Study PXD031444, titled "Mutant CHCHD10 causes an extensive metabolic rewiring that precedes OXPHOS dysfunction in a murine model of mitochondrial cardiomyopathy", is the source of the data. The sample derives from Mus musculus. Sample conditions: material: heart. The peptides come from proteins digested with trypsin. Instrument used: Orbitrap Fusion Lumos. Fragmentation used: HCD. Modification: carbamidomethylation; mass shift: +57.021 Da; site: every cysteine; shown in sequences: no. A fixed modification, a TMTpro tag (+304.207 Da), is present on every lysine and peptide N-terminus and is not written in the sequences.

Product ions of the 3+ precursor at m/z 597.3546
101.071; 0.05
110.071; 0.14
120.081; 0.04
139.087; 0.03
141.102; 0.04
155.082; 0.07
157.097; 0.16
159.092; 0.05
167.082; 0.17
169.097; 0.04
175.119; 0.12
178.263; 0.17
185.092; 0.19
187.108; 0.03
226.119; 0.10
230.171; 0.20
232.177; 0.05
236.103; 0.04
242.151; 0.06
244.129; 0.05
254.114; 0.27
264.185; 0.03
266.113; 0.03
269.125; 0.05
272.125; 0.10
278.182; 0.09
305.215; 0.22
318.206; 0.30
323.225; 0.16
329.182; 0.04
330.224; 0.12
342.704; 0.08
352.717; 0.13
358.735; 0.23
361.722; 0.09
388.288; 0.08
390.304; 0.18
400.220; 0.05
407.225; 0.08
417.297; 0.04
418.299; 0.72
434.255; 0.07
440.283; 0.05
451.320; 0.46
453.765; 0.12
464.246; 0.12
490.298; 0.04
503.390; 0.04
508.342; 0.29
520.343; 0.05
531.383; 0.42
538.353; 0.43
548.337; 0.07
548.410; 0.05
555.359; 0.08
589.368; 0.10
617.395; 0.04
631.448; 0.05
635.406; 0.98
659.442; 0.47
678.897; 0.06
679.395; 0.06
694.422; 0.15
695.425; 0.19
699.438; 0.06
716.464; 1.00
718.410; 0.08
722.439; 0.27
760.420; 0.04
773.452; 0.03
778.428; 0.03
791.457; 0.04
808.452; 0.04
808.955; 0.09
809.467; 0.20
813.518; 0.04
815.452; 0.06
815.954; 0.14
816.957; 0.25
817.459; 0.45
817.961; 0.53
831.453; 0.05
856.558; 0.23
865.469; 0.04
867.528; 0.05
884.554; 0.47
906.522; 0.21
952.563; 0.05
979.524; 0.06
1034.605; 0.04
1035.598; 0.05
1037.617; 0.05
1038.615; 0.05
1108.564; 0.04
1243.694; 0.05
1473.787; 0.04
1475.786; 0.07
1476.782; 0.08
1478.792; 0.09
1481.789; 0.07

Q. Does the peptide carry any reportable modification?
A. No modifications to list.

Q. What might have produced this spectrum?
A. LLQGPAPSSPSK, 0.90

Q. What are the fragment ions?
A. [(101.071, "Q immonium"), (141.102, "int. PA-CO"), (155.082, "int. GP"), (157.097, "int. PS-CO"), (167.082, "int. PS-H2O"), (169.097, "int. PA"), (185.092, "int. PS"), (226.119, "int. GPA"), (242.151, "int. LQ"), (254.114, "int. PSS-H2O"), (272.125, "int. PSS"), (305.215, "cleaved tag"), (318.206, "y3 2+"), (352.717, "y4-H2O 2+"), (361.722, "y4 2+"), (390.304, "a1"), (418.299, "b1"), (451.320, "y1"), (453.765, "y6 2+"), (503.390, "a2"), (520.343, "y2-H2O"), (531.383, "b2"), (538.353, "y2"), (617.395, "y3-H2O"), (631.448, "a3"), (635.406, "y3"), (659.442, "b3"), (699.438, "b4-NH3"), (716.464, "b4"), (722.439, "y4"), (791.457, "y5-H2O"), (809.467, "y5"), (813.518, "b5"), (856.558, "a6"), (867.528, "b6-NH3"), (884.554, "b6"), (906.522, "y6")]

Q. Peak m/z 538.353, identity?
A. The ion at m/z 538.353 is y2, corresponding to the last 2 residues (SK), charge 1+.

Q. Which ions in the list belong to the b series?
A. b1, b2, b3, b4, b5 and b6.

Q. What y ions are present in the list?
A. y1, y2, y3, y4, y5 and y6.